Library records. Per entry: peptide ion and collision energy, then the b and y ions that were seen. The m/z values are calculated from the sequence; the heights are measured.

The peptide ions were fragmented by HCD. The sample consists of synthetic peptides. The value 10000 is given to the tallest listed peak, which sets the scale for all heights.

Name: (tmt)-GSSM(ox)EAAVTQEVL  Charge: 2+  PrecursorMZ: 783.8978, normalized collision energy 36
1336.625/200 b11
1207.583/200 b10
1079.524/1100 b9
978.476/4800 b8
879.408/10000 b7
808.371/3899 b6
737.334/3101 b5
608.291/900 b4
461.256/400 b3
374.224/200 b2
287.192/100 b1
231.170/800 y2
132.102/700 y1

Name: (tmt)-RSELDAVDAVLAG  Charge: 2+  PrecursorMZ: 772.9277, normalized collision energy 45
1186.627/400 b9
1115.589/2700 b8
1000.562/300 b7
901.494/1200 b6
830.457/2900 b5
715.430/300 b4
602.346/600 b3
593.817/600 b9^2+
558.298/10000 b8^2+
500.785/1200 b7^2+
473.303/100 b2
451.251/2500 b6^2+
386.271/400 b1
147.076/500 y2

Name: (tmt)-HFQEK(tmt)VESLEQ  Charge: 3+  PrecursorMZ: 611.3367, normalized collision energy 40
843.467/811 b10^2+
778.945/1081 b9^2+
771.399/1621 b4
722.403/6755 b8^2+
678.887/9050 b7^2+
642.356/1351 b3
614.366/4189 b6^2+
564.832/9459 b5^2+
514.298/4189 b2
386.203/3513 b4^2+
367.229/9730 b1
321.682/3783 b3^2+
276.119/540 y2
257.652/270 b2^2+
184.118/270 b1^2+
147.076/10000 y1

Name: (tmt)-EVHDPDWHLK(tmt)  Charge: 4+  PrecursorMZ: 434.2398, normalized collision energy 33
1108.526/200 b7
927.525/200 y5
922.447/300 b6
812.498/300 y4
710.367/1600 b4
626.419/2200 y3
595.340/800 b3
570.306/800 y7^2+
554.767/200 b7^2+
512.792/4199 y6^2+
489.360/10000 y2
464.266/900 y5^2+
461.727/3601 b6^2+
458.281/8599 b2
426.226/100 y8^3+
415.867/300 b8^3+
406.753/2600 y4^2+
404.214/300 b5^2+
376.276/8101 y1
359.213/4600 b1
355.687/8101 b4^2+
342.197/400 y6^3+
313.713/3601 y3^2+
298.174/5098 b3^2+
245.184/200 y2^2+

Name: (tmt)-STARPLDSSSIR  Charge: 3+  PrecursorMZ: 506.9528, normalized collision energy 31
874.463/6001 y8
672.870/3999 b11^2+
664.326/3999 y6
616.328/7998 b10^2+
549.299/7998 y5
485.780/10000 b7^2+
323.198/7998 b4^2+
175.119/6001 y1

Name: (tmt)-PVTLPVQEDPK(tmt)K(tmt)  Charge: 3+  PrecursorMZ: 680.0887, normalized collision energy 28
1208.672/900 b9
836.544/100 b6
830.586/300 y3
806.987/200 y10^2+
756.464/100 y9^2+
699.922/700 y8^2+
640.423/900 b4
601.861/100 y6^2+
527.339/300 b3
473.310/400 y4^2+
426.291/300 b2
415.797/10000 y3^2+
376.276/200 y1

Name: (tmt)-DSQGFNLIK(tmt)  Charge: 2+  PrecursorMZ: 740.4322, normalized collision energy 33
1135.667/1400 y8
1104.589/2100 b8
1048.635/400 y7
991.505/2800 b7
920.577/2000 y6
878.421/2800 b6
863.555/600 y5
764.378/1700 b5
716.487/1899 y4
617.309/1700 b4
602.444/1400 y3
560.288/2300 b3
489.360/3101 y2
432.229/2000 b2
376.276/10000 y1
345.197/4600 b1

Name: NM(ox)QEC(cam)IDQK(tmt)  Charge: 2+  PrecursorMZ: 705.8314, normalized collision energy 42
1149.577/500 y7
1021.519/1400 y6
892.476/3799 y5
732.445/2800 y4
619.361/7300 y3
504.334/10000 y2
390.144/1200 b3
376.276/5498 y1
262.086/6299 b2

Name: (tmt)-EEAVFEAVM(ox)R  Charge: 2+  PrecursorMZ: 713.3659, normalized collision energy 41
1104.578/300 b8
1005.509/2500 b7
934.472/5098 b6
805.429/4700 b5
658.361/10000 b4
559.292/7700 b3
492.260/100 y4
488.255/4900 b2
359.213/3201 b1
175.119/5601 y1

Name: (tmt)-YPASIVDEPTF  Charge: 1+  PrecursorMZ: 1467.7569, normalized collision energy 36
1104.578/800 b8
975.535/5298 b7
860.508/1200 b6
761.440/3000 b5
648.355/8599 b4
561.323/3000 b3
490.286/1400 b2
393.234/10000 b1
364.187/700 y3
267.134/500 y2

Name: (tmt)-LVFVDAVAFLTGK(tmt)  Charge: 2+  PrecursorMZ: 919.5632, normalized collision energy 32
1495.872/3701 y12
1405.829/800 b11
1396.804/5400 y11
1304.782/1801 b10
1249.735/3799 y10
1191.698/2900 b9
1150.667/6201 y9
1044.629/5000 b8
1035.640/7598 y8
973.592/6299 b7
964.603/3201 y7
874.524/5400 b6
865.534/7598 y6
803.486/10000 b5
794.497/5200 y5
688.460/5298 b4
647.429/4299 y4
589.391/6899 b3
534.345/6201 y3
442.323/9702 b2
433.297/4500 y2
376.276/3201 y1
343.254/8901 b1